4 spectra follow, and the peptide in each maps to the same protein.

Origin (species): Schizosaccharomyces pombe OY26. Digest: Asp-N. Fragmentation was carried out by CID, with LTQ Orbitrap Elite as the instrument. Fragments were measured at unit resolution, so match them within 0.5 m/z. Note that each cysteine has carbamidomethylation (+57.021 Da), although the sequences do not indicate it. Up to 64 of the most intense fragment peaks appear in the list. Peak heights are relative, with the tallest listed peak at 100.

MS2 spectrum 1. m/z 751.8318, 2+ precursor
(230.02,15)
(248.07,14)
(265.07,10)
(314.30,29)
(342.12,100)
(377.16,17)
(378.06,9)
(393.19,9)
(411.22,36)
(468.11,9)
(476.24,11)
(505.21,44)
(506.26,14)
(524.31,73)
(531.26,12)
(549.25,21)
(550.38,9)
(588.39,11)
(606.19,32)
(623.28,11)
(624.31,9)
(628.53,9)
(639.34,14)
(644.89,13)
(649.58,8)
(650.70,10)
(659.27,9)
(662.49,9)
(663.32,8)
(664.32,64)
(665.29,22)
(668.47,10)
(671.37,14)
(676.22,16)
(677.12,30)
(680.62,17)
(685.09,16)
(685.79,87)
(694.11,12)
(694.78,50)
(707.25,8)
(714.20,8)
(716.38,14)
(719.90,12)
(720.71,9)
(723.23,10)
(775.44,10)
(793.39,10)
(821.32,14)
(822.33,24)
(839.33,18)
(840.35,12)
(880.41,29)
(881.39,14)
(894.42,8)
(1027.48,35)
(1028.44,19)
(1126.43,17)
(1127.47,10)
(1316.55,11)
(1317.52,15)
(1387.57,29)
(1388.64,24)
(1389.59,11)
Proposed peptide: DNFVM(ox)SEPVHGSAP (0.95)
Assigned peaks: {"b2": 230.02, "b3": 377.16, "y5": 468.11, "b4": 476.24, "y10-H2O²⁺": 505.21, "y6-H2O": 549.25, "y6-H2O+i": 550.38, "b5-NH3": 606.19, "b5": 623.28, "y7": 664.32, "y7+i": 665.29, "y13²⁺ or b13²⁺": 694.78, "y8": 793.39, "b7-H2O": 821.32, "b7-NH3": 822.33, "b7": 839.33, "b7+i": 840.35, "y9": 880.41, "y9+i": 881.39, "y10": 1027.48, "y10+i": 1028.44, "y11": 1126.43, "y11+i": 1127.47, "b12": 1316.55, "y13 or b13": 1387.57}

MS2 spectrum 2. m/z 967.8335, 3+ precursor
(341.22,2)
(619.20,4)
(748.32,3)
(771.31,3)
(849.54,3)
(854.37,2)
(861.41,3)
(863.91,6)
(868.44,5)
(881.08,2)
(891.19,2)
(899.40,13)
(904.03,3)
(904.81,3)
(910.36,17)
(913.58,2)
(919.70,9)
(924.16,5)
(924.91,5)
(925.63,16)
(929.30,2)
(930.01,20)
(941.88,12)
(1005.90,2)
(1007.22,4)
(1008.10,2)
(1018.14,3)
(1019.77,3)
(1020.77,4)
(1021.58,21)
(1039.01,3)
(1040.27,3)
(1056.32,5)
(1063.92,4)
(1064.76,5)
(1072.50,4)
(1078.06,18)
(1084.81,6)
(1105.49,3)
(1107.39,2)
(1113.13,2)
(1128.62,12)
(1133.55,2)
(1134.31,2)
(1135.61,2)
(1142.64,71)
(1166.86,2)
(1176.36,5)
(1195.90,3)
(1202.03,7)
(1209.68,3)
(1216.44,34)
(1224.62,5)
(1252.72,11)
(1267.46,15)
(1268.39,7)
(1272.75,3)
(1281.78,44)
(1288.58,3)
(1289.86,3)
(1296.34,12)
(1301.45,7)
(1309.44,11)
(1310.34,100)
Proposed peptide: DIAGRGIANPVATFRSVALMLEFMGHQ (0.99)
Assigned peaks: {"y3": 341.22, "y6": 748.32, "y7": 861.41, "b9": 868.44, "b18²⁺": 899.40, "y16-H2O²⁺": 910.36, "y16²⁺": 919.70, "b11": 1064.76, "b21²⁺": 1078.06, "y9": 1105.49, "b12": 1135.61, "y21²⁺": 1166.86, "b25²⁺": 1309.44}

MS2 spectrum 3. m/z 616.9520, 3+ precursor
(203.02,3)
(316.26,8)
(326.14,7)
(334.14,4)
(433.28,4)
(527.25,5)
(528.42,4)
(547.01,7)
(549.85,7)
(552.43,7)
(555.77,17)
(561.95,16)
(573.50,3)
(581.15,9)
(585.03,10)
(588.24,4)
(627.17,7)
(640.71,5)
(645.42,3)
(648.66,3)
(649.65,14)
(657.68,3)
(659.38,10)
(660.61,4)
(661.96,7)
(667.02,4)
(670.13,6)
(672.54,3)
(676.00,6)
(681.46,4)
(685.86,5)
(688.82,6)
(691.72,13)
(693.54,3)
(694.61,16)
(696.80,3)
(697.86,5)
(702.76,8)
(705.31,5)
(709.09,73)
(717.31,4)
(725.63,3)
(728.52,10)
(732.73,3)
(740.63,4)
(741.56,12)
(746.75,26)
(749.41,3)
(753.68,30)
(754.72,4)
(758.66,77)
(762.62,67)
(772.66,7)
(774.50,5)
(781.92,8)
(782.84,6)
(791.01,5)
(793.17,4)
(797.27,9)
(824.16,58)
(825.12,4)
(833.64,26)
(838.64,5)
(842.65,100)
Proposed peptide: DSMVYRLFREPECF (0.99)
Assigned peaks: {"b2": 203.02, "y2": 326.14, "b3": 334.14, "b13³⁺": 561.95, "b9²⁺": 585.03, "b10²⁺": 649.65, "y10²⁺": 709.09, "y11²⁺": 758.66, "b12²⁺": 762.62, "y12²⁺": 824.16, "b13-H2O²⁺": 833.64, "b13²⁺": 842.65}

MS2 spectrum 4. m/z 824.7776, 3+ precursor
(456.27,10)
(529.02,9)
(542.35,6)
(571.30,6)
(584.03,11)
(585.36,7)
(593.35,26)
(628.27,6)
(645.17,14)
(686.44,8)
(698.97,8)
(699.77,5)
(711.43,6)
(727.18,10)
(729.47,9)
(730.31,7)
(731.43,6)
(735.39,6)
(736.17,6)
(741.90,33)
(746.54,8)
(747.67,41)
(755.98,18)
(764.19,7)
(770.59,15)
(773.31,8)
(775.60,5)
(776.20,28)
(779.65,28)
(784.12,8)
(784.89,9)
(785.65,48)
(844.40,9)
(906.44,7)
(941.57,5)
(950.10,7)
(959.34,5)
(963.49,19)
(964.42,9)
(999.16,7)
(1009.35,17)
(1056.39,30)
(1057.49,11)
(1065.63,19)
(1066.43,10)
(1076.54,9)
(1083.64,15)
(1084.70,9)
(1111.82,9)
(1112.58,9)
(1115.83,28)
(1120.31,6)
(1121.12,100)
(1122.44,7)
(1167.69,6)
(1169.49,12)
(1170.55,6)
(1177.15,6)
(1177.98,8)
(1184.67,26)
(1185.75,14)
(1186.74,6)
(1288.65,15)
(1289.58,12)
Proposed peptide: DKVLTEGKVLTPDLGGKSGTNEIT (0.99)
Assigned peaks: {"b4": 456.27, "y13²⁺": 645.17, "b6 or y14-H2O²⁺": 686.44, "b13²⁺": 698.97, "b14-H2O²⁺": 746.54, "b22³⁺": 747.67, "b15²⁺": 784.12, "y9": 906.44, "y10": 963.49, "y10+i": 964.42, "b20²⁺": 999.16, "y20²⁺": 1009.35, "b10-H2O or y21²⁺": 1065.63, "y11": 1076.54, "b10": 1083.64, "b10+i": 1084.70, "b22-H2O²⁺": 1111.82, "b11-NH3": 1167.69, "b23²⁺": 1177.15, "b11": 1184.67, "b11+i": 1185.75, "y13": 1288.65, "y13+i": 1289.58}

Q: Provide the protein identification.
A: Homoisocitrate dehydrogenase (lys12, O14104).

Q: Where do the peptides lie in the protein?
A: DSMVYRLFREPECF (232-245), DNFVMSEPVHGSAP (279-292), DIAGRGIANPVATFRSVALMLEFMGHQ (293-319), DKVLTEGKVLTPDLGGKSGTNEIT (330-353).

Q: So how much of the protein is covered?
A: covered=79; length=362 residues; coverage=22%